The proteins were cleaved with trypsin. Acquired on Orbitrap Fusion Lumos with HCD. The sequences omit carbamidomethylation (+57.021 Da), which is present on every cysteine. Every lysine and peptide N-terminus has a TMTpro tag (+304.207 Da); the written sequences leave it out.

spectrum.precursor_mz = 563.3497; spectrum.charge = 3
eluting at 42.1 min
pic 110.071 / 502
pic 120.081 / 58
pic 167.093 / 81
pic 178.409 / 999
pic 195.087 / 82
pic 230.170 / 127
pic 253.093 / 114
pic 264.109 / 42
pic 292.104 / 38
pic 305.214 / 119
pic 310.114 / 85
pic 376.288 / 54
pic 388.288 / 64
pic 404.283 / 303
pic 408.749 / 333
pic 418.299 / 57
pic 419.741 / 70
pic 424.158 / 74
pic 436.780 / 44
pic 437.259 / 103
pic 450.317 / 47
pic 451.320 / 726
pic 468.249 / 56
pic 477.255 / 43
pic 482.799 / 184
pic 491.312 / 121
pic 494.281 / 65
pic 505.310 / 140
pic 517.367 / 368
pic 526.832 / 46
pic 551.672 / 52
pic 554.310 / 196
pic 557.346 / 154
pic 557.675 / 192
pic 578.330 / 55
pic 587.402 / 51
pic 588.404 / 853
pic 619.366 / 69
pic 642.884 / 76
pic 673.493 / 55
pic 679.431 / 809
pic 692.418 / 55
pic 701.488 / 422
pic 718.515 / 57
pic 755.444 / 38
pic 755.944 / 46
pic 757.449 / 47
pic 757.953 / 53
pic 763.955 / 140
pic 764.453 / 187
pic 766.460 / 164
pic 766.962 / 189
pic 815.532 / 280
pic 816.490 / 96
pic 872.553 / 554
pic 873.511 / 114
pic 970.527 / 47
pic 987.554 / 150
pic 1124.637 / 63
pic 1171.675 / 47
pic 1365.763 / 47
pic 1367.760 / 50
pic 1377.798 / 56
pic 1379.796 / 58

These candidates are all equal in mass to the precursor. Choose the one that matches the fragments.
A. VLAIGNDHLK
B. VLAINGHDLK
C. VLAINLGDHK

B
Matched b and y fragment ions: 14 for A, 19 for B and 13 for C.

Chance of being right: 99%
Ions assigned:
  451.320 y1 +K
  679.431 y3 +DL
  816.490 y4 +H
  408.749 y4^2+
  873.511 y5 +G
  437.259 y5^2+
  987.554 y6 +N
  494.281 y6^2+
  1171.675 y8 +AI
  642.884 y9^2+ +L
  404.283 b1 +V
  517.367 b2 +L
  588.404 b3 +A
  701.488 b4 +I
  815.532 b5 +N
  872.553 b6 +G
  505.310 b7^2+ +H
  1124.637 b8 +D
  619.366 b9^2+ +L
  970.527 y6-NH3
  554.310 b8-NH3^2+
  376.288 a1
  673.493 a4
  557.346 precursor-H2O^3+
  557.675 precursor-NH3^3+
  167.093 int GH-CO
  195.087 int GH
  253.093 int HD
  310.114 int GHD
  424.158 int NGHD
  110.071 imm(H)
  305.214 tag ion